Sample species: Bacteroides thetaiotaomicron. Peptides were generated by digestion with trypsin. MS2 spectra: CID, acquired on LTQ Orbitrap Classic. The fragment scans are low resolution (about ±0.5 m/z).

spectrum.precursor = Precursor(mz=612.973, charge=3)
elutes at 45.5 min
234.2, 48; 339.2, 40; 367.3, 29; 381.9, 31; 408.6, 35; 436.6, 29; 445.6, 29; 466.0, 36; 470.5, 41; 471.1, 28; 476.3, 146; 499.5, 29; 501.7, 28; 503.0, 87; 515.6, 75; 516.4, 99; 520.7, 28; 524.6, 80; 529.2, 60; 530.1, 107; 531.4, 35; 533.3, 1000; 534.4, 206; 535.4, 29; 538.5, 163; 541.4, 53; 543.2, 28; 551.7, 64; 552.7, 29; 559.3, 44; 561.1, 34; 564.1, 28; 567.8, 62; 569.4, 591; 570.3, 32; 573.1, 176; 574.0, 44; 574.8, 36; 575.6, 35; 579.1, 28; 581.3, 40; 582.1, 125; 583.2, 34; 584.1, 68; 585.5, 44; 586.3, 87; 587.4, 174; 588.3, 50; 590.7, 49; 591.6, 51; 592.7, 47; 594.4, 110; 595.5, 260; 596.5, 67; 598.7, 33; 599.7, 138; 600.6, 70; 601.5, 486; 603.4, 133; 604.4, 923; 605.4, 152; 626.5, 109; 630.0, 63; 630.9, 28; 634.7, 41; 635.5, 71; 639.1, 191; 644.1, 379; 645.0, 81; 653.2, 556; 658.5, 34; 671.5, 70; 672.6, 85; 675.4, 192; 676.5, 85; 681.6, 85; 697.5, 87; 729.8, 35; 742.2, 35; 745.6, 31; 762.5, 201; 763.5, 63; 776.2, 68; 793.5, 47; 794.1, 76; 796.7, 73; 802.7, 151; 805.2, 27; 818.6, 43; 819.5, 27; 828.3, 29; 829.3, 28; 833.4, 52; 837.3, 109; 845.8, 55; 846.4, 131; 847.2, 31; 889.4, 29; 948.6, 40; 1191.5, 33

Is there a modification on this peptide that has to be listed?
No, none.

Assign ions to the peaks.
y2 (234.2); y4 (476.3); b9(2+) (503.0); y5 (533.3); y5 iso1 (534.4); b10(2+) (538.5); b11(2+) (582.1); y6-H2O (586.3); y6-NH3 (587.4); y6-NH3 iso1 (588.3); y6 (604.4); y6 iso1 (605.4); b13-H2O(2+) (644.1); b13(2+) (653.2); b6 (671.5); b14-H2O(2+) (672.6); y7 (675.4); y7 iso1 (676.5); b14(2+) (681.6); y8 (762.5); y8 iso1 (763.5); b16(2+) (802.7); b7 (818.6); b7 iso1 (819.5); y9 (833.4); y10 (948.6)

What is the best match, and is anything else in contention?
IDKNSIFADASAAGNQSK
Match probability: 99%
Runners-up: nothing close

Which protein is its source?
Sec translocon accessory complex subunit YajC (yajC, A0A0P0FGI8), residues 88 to 105.

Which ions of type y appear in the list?
y2, y4, y5, y6, y7, y8, y9 and y10.